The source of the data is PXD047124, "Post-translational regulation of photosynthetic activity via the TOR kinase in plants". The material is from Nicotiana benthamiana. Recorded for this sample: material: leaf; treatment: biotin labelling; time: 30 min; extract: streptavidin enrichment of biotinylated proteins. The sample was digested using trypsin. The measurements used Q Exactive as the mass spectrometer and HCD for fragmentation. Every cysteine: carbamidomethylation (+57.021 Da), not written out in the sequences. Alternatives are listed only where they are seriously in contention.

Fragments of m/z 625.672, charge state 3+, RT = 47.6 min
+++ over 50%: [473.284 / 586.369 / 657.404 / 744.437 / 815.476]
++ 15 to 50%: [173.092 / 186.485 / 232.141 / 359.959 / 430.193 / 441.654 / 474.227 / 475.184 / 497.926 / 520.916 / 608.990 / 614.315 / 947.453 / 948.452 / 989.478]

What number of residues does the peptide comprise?
Its length is 18 residues.

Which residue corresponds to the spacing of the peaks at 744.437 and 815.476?
With a residue mass of 71.037, alanine (A) matches the gap of 71.039.

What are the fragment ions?
232.14 y2 +GR, 473.28 y4 +IQ, 586.37 y5 +I, 657.40 y6 +A, 744.44 y7 +S, 815.48 y8 +A, 173.09 b2 +TA, 430.19 b4 +EQ, 614.32 b6 +IA, 947.45 b9 +FEG, 948.45 b9 iso1

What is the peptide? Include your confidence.
TAEQIAFEGIASAIIQGR
Conf.: 0.99

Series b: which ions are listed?
b2, b4, b6 and b9.